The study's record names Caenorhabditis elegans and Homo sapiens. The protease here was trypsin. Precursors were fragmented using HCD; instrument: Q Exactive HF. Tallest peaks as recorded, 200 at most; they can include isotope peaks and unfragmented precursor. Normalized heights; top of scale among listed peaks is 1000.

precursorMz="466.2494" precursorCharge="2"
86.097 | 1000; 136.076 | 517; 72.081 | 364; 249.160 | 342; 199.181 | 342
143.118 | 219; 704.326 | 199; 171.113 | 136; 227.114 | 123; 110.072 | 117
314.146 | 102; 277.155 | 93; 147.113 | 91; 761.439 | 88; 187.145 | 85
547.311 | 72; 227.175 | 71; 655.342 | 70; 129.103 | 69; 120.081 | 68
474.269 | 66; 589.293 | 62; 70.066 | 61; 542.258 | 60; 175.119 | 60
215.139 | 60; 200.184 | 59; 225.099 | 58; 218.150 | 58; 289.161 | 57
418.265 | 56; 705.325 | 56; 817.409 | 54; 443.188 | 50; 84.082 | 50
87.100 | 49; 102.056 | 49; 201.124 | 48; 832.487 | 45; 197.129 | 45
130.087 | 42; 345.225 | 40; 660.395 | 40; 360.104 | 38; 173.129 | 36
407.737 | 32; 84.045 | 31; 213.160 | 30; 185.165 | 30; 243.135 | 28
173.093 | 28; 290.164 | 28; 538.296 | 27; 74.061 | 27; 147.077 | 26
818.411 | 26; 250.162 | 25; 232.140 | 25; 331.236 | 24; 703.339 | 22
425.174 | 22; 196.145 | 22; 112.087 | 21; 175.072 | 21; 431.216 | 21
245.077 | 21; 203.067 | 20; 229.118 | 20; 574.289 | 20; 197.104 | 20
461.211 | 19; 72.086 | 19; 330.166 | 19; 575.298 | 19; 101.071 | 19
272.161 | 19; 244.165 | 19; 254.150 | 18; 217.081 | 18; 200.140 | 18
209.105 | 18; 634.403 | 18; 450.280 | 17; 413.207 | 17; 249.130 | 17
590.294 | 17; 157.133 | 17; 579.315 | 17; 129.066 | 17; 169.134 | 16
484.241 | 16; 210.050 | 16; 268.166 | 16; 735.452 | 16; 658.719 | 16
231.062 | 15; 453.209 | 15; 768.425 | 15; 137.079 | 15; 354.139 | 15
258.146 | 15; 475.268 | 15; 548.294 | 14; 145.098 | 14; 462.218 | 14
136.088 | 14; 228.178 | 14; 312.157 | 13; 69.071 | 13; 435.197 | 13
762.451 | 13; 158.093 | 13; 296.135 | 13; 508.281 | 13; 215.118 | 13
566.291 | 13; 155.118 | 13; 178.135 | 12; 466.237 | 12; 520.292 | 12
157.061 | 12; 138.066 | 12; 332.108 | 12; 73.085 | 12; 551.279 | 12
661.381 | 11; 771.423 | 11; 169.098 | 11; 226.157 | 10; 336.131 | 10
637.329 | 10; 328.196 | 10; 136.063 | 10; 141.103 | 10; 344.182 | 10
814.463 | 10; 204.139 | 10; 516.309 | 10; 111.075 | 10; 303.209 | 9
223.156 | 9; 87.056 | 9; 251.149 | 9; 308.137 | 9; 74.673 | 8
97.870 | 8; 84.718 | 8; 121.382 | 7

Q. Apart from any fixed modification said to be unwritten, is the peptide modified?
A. No, nothing to report.

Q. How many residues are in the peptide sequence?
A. 8 residues in total.

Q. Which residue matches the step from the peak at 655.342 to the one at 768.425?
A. Taking the difference yields 113.083, in agreement with leucine or isoleucine (L/I), residue mass 113.084.

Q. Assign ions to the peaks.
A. 227.114 is y(2) +HA; 314.146 is y(3) +S; 443.188 is y(4) +E; 542.258 is y(5) +V; 655.342 is y(6) +I; 768.425 is y(7) +L; 277.155 is b(2) +YL; 209.105 is y(2)-H2O; 296.135 is y(3)-H2O; 425.174 is y(4)-H2O; 637.329 is y(6)-H2O; 249.160 is a(2); 185.165 is internal IV-CO; 197.104 is internal SH-CO; 199.181 is internal LI-CO; 201.124 is internal VE-CO; 213.160 is internal IV; 217.081 is internal ES; 225.099 is internal SH; 227.175 is internal LI; 229.118 is internal VE; 336.131 is internal ESH-H2O; 354.139 is internal ESH; 453.209 is internal VESH; 72.081 is imm. V; 84.045 is imm. E-H2O; 86.097 is imm. L/I; 102.056 is imm. E; 110.072 is imm. H; 136.076 is imm. Y; 73.085 is imm. V 13C; 87.100 is imm. L/I 13C; 111.075 is imm. H 13C; 137.079 is imm. Y 13C; 200.184 is internal LI-CO 13C; 228.178 is internal LI 13C; 250.162 is a(2) 13C

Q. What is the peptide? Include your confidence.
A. YLIVESHA
Certainty: near certain
Likely co-fragmented peptide: VATIESLAK (2+, m/z 466.28): 147.113 is y(1); 171.113 is b(2); 218.150 is y(2); 272.161 is b(3); 331.236 is y(3); 418.265 is y(4); 547.311 is y(5); 660.395 is y(6); 761.439 is y(7)